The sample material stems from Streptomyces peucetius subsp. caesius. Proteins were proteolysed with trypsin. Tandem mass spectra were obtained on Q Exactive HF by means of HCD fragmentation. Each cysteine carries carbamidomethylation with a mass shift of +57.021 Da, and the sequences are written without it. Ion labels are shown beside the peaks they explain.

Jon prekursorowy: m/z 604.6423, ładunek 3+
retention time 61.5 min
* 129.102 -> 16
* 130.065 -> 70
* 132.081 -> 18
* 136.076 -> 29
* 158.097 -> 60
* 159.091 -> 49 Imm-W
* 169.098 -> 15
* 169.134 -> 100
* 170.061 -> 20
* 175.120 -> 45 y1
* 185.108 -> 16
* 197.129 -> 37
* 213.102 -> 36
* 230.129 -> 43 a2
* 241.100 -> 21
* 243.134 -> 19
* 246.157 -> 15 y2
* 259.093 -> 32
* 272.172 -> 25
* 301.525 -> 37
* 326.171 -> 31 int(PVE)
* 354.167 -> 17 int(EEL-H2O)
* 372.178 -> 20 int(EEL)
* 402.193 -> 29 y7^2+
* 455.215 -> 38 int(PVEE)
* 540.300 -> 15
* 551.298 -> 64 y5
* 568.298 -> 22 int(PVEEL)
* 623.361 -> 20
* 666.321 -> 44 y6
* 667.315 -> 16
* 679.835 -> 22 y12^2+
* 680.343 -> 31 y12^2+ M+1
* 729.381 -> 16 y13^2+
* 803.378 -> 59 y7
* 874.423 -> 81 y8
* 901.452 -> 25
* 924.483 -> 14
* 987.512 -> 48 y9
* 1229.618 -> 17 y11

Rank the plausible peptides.
WAPVEELLAHDSAFAR, probability 99%

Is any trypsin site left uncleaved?
No missed cleavages.